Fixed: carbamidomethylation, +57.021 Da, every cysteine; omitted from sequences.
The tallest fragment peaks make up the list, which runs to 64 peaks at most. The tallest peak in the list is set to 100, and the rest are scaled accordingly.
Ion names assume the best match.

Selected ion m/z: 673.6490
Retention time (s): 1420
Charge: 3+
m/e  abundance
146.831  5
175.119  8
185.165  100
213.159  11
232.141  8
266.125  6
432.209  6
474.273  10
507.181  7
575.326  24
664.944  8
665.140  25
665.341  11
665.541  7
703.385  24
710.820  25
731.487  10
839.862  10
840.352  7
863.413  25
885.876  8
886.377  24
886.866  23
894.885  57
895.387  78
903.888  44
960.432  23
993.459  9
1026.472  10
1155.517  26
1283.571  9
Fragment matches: 175.12 y1, 232.14 y2, 474.27 y3, 575.33 y4, 703.39 y5, 863.41 y6, 432.21 y6^2, 1026.47 y7, 1155.52 y8, 1283.57 y9, 710.82 y10^2, 839.86 y12^2, 903.89 y13^2, 960.43 y14^2, 213.16 b2, 993.46 b8, 894.89 y13-H2O^2, 895.39 y13-NH3^2, 885.88 b13-NH3^2, 185.17 a2, 266.13 int HQ
Candidate: VIQEEHQEYCQTK[+114.0429]GR
Estimated confidence: 99%
PTMs: a diglycine remnant of ubiquitin on K13
Elemental formula: C83H131N27O30S
Precursor mass error: -1.2 ppm
Matched intensity: 80%
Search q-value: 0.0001
Taxon: Mus musculus
Precursor neutral mass: 2017.925 Da
Stretches of unproven order: none

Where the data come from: Origin (species): Mus musculus. Experimental condition: material: macrophages; treatment: vehicle (PBS); extract: K-ε-GG ubiquitin remnant peptide enrichment. Cleaved with trypsin. The spectra come from Q Exactive, and fragmentation was by HCD.